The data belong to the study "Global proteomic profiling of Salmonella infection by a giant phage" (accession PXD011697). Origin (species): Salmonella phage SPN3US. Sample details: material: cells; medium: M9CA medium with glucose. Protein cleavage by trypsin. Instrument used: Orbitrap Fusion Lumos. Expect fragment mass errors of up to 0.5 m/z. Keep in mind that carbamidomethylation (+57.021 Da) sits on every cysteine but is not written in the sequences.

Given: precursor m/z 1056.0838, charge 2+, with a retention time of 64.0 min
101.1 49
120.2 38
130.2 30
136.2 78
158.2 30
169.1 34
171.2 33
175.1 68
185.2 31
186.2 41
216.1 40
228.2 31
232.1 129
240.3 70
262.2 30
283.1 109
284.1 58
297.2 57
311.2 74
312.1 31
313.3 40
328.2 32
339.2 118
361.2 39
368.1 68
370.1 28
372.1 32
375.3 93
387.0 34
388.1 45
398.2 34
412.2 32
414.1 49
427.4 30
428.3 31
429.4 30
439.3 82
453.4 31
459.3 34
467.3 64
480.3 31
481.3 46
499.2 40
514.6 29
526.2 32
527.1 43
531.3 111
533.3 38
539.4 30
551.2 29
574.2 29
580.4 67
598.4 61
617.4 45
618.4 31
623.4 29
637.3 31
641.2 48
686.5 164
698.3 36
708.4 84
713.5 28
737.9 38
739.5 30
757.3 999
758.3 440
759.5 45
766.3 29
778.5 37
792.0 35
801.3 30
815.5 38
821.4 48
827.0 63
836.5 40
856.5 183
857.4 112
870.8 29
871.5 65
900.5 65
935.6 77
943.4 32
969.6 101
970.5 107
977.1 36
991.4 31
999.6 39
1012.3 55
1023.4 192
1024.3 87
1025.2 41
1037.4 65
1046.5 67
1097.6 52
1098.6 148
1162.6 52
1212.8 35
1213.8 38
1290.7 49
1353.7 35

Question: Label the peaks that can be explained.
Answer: 175.1: y1, 262.2: y2, 375.3: y3, 686.5: y6, 871.5: y8, 999.6: y9, 1162.6: y10, 1290.7: y11, 171.2: b2, 339.2: b4, 481.3: b6, 580.4: b7, 708.4: b8, 821.4: b9, 158.2: y1-NH3, 757.3: y13-H2O(2+), 311.2: a4, 453.4: a6, 136.2: imm(Y)

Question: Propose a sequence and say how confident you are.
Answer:
#1 IGAPAAVQIQYQGKPVDLSR: almost certain

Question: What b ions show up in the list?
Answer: b2, b4, b6, b7, b8 and b9.

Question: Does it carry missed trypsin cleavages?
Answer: It has none.

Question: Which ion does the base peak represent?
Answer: Ion: y13-H2O(2+). m/z: 757.3. Corresponds to the last 13 residues (QIQYQGKPVDLSR), charge 2+ after loss of water.

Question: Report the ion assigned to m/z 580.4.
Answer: m/z 580.4 represents b7, namely the first 7 residues (IGAPAAV), charge 1+.